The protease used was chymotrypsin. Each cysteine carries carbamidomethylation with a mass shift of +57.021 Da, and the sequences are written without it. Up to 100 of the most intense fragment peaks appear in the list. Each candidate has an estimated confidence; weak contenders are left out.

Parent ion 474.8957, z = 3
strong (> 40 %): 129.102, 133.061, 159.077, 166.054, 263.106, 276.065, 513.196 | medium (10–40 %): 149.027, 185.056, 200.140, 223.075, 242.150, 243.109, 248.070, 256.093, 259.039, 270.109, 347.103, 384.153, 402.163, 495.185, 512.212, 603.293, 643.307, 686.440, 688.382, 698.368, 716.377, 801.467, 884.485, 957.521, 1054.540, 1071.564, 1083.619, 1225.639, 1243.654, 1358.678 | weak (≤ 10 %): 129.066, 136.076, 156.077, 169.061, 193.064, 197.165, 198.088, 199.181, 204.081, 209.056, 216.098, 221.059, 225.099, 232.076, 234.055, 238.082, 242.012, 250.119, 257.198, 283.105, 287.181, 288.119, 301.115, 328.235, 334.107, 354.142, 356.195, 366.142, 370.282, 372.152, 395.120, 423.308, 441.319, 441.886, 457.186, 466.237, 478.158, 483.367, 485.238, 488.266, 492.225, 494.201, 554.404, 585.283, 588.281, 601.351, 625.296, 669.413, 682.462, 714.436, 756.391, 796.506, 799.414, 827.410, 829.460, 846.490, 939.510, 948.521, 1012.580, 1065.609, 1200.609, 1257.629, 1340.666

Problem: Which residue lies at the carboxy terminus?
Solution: Methionine, symbol M.

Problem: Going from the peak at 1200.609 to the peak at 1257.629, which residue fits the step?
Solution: The gap is 57.020, which matches glycine (G), residue mass 57.021.

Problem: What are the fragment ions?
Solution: 166.05 = y1 +M[+15.9949], 223.08 = y2 +G, 276.07 = b2 +DC, 347.10 = b3 +A, 603.29 = b5 +KK, 716.38 = b6 +I, 829.46 = b7 +I, 957.52 = b8 +Q, 1071.56 = b9 +N, 1200.61 = b10 +E, 1257.63 = b11 +G, 159.08 = y2-CH4SO, 288.12 = y3-CH4SO, 334.11 = y3-H2O, 402.16 = y4-CH4SO, 643.31 = y6-CH4SO, 756.39 = y7-CH4SO, 884.49 = y8-CH4SO, 466.24 = y8-NH3++, 1012.58 = y9-CH4SO, 1083.62 = y10-CH4SO, 1243.65 = y11-CH4SO, 457.19 = b4-H2O, 585.28 = b5-H2O, 698.37 = b6-H2O, 939.51 = b8-H2O, 1054.54 = b9-NH3, 248.07 = a2, 688.38 = a6, 801.47 = a7, 283.11 = internal NEG-H2O, 301.12 = internal NEG, 328.24 = internal AKK, 354.14 = internal QNE-H2O, 356.20 = internal IQN, 370.28 = internal KKI, 372.15 = internal QNE, 441.32 = internal AKKI, 483.37 = internal KKII, 485.24 = internal IQNE, 488.27 = internal CAKK

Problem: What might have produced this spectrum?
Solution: DCAKKIIQNEGM[+15.9949], probability 0.99

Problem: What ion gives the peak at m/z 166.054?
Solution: That's y1 at m/z 166.054, in other words the last residue (M), charge 1+.